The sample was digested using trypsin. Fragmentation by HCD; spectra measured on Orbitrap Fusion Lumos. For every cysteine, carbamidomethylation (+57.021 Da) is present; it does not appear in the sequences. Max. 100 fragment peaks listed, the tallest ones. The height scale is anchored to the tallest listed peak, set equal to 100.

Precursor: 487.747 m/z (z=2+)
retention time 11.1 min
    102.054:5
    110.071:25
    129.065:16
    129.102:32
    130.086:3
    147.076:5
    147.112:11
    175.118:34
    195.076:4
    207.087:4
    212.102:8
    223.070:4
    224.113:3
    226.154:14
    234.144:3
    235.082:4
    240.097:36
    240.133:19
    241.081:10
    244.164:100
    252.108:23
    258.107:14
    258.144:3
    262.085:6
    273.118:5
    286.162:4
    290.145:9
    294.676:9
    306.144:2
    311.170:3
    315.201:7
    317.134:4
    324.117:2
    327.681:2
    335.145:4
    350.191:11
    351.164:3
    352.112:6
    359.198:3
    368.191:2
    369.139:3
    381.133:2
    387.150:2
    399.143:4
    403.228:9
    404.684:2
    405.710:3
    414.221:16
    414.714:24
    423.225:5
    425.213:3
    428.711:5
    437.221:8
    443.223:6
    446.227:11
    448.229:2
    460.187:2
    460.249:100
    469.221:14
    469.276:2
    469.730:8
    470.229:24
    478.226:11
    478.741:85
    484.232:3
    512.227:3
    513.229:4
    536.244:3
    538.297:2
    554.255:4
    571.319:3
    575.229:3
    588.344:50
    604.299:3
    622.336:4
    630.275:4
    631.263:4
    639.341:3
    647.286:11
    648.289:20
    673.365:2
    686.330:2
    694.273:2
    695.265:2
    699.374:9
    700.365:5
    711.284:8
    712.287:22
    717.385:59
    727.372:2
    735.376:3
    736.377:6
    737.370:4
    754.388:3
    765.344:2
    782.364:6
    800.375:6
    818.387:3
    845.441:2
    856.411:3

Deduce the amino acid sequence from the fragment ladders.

For the precursor at m/z 487.747 in charge state 2+, the neutral mass is 973.479 Da.

y series, C-terminal end first, starting from the mass of water plus a proton (19.018):
y1 175.118: +156.100 = R
y2 290.145: +115.027 = D
y3 403.228: +113.083 = L/I
y4 460.249: +57.021 = G
y5 588.344: +128.095 = K
y6 717.385: +129.041 = E
y7 845.441: +128.056 = Q
Subtract the last y ion from the whole peptide (MH+): 129.05 = E

b ladder, read from the N-terminal end, beginning with a proton (1.007):
b2 258.107: +257.100 = a gap that fits A + W, or C(+57.02) + P, or E + Q (order open)
b3 387.150: +129.043 = E
b? 800.375: +413.225 = an unassigned stretch
From the last b ion up to MH+ less water: 156.10 = R

The matching sequence is EQEKGLDR, which has a calculated mass of 973.483 Da. The masses do not tell L from I, so that choice is not read from the ladders.

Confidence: near certain, 99%
Marked peaks: 102.054 [a(1)] | 175.118 [y(1)] | 240.097 [b(2)-H2O] | 240.133 [int(EK-H2O)] | 241.081 [b(2)-NH3] | 258.107 [b(2)] | 258.144 [int(EK)] | 273.118 [y(2)-NH3] | 286.162 [y(5)-NH3²⁺] | 290.145 [y(2)] | 294.676 [y(5)²⁺] | 350.191 [y(6)-H2O²⁺] | 359.198 [y(6)²⁺] | 369.139 [b(3)-H2O] | 387.150 [b(3)] | 403.228 [y(3)] | 414.221 [y(7)-H2O²⁺] | 414.714 [y(7)-NH3²⁺] | 423.225 [y(7)²⁺] | 443.223 [y(4)-NH3] | 460.249 [y(4)] | 478.741 [p-H2O²⁺] | 554.255 [b(5)-H2O] | 571.319 [y(5)-NH3] | 588.344 [y(5)] | 699.374 [y(6)-H2O] | 700.365 [y(6)-NH3] | 717.385 [y(6)] | 782.364 [b(7)-H2O] | 800.375 [b(7)] | 845.441 [y(7)]